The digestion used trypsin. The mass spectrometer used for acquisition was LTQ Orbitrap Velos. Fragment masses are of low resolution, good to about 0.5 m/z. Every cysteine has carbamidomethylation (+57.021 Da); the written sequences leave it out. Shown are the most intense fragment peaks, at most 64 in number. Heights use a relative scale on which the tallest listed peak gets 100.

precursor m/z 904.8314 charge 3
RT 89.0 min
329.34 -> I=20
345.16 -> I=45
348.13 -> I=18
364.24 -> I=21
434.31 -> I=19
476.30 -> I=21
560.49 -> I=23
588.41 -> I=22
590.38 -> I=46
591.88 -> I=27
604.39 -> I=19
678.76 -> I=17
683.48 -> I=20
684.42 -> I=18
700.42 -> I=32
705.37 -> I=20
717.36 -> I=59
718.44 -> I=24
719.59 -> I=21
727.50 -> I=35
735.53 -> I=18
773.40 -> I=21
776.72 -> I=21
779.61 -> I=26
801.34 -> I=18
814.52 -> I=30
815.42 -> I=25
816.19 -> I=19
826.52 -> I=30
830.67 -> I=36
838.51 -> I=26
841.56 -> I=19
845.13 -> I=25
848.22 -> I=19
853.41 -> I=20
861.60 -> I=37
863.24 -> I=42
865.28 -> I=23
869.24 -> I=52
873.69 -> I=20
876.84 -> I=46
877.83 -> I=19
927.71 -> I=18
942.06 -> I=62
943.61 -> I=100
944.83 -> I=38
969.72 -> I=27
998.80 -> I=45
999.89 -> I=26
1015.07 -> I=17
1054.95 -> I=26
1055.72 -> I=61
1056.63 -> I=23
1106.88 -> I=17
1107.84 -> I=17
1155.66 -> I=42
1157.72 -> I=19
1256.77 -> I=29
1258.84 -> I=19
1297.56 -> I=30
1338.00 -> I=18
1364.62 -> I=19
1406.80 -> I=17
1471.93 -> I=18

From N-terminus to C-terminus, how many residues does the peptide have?
Residue count: 24.

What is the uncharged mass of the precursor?
Mass (neutral) 2711.472 Da, computed as (m/z − 1.00728) × 3.

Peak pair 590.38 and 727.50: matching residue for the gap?
The two peaks differ by 137.12; this matches histidine (H), residue mass 137.06.

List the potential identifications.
{"FSQLQLLLPDSLTTWEIHGVSLSK": "highly likely, 90%"}

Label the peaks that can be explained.
y4 (434.31), y6 (590.38), y7 (727.50), y7++ (364.24), y9 (969.72), y11 (1256.77), y17++ (942.06), y18++ (998.80), b4 (476.30), b5 (604.39), b6 (717.36), b7 (830.67), b8 (943.61), y3-H2O (329.34), b3-H2O (345.16), b6-NH3 (700.42), y14++ or b14++ (779.61), y10 or b10 (1155.66), b6 isotope (718.44)

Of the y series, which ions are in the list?
y4, y6, y7, y9, y11, y17 and y18.

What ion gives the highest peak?
m/z 943.61 is assigned as b8, that is, the first 8 residues (FSQLQLLL), charge 1+.

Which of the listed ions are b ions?
b4, b5, b6, b7 and b8.